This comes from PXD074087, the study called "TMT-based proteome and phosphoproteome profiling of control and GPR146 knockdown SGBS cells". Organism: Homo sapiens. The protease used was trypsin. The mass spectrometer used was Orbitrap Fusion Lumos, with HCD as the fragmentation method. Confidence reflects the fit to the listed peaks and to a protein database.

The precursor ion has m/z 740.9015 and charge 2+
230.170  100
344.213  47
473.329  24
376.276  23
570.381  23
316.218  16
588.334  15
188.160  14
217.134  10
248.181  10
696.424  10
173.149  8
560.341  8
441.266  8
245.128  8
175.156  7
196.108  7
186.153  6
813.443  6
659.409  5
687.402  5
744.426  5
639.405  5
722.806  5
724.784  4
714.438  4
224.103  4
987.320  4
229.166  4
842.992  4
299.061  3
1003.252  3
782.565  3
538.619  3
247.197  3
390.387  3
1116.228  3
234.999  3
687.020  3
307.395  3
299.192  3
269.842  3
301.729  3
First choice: (tmt)-NPFVGS(ph)PPK(tmt)
Posterior probability: 99%
PTMs: a TMT 6/10/11-plex tag on the N-terminus, phosphorylation on S6 and a TMT 6/10/11-plex tag on K9 | Chemical formula: C60[13C]8H108N13[15N]2O19P | Error: -0.5 ppm | Intensity explained: 73% | Cleavages seen: 8 of 8 | Protein's organism: Homo sapiens | Termini: one end was not made by the enzyme | Order taken from the database: none
Fragment ions:
230.17 → tag ion
344.21 → b(1)
473.33 → y(2)
376.28 → y(1)
570.38 → y(3)
316.22 → a(1)
588.33 → b(3)
217.13 → int. PF-CO
696.42 → y(5)-H3PO4
560.34 → a(3)
441.27 → b(2)
245.13 → int. PF
813.44 → b(6)-H3PO4
659.41 → a(4)
687.40 → b(4)
744.43 → b(5)
639.41 → y(4)-H3PO4